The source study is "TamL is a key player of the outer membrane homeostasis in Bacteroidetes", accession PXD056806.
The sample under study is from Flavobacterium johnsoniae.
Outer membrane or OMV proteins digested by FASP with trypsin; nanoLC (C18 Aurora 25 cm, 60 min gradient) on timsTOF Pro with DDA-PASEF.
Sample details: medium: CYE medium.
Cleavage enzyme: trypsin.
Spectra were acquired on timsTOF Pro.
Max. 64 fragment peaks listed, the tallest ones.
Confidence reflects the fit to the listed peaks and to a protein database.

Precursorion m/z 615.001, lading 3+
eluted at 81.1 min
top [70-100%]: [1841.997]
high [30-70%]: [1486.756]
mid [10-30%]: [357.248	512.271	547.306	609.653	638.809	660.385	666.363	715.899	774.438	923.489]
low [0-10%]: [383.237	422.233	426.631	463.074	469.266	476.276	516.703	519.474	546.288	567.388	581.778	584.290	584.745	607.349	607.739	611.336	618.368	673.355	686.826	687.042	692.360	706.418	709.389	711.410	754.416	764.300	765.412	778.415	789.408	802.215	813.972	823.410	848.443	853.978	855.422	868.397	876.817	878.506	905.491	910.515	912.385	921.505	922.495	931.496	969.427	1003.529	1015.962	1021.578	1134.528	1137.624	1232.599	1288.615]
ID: TDVPVPVDVFNIADITK
Assignment confidence: confident
Modifications: none | Calculated monoisotopic mass: 1841.9775 Da | Explained intensity: 25% | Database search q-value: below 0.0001 | Stretches of unproven order: T1-D2, V3-P4, P6-D8, D14-K17
Marked peaks: y4 476.276, b5 512.271, y5 547.306, internal PVPVDV 607.349, y6 660.385, y12²⁺ 666.363, y13²⁺ 715.899, y7 774.438, y15²⁺ 813.972, b8 823.410, y8 921.505, b9 922.495, y9-NH3 1003.529